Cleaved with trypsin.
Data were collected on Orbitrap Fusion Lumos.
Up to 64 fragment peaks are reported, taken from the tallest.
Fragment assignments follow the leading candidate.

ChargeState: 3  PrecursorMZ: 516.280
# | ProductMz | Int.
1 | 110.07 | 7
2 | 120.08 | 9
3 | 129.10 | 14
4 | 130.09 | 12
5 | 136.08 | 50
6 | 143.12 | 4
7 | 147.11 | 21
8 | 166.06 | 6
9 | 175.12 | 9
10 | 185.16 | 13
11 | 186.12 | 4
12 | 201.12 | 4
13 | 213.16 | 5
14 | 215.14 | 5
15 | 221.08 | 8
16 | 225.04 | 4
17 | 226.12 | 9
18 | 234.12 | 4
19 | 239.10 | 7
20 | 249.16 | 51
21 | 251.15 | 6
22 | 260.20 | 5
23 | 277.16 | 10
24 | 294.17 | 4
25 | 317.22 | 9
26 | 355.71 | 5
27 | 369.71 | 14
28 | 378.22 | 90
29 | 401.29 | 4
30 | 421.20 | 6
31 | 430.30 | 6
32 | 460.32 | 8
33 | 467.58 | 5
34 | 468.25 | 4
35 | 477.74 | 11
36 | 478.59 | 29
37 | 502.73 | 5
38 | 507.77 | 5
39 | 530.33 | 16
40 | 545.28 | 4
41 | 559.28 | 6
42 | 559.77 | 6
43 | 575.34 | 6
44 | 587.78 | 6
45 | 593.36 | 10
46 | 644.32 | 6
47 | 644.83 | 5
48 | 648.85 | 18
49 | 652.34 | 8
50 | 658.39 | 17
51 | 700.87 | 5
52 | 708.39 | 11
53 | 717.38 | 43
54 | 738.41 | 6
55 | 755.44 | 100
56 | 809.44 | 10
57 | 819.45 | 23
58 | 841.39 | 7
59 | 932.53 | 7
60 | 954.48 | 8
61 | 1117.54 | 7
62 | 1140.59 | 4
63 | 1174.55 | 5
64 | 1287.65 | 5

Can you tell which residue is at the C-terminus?
That is lysine (K).

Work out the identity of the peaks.
y1 +K (147.11), y2 +I (260.20), y3 +G (317.22), y4 +I (430.30), y5 +Y (593.36), y6 +D (708.39), y7 +T (809.44), y10 +PAY (1140.59), y11²⁺ +R (648.85), y12²⁺ +H (717.38), y12³⁺ (478.59), b2 +IH (251.15), b5 +RPA (575.34), b6 +Y (738.41), b6²⁺ (369.71), b8 +TD (954.48), b8²⁺ (477.74), b9 +Y (1117.54), b9²⁺ (559.28), b11 +IG (1287.65), b11²⁺ (644.32), b12²⁺ +I (700.87), y1-H2O (129.10), y1-NH3 (130.09), imm(H) (110.07), imm(Y) (136.08), b9²⁺ isotope (559.77)

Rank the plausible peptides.
1. IHRPAYTDYIGIK - highly likely, 90%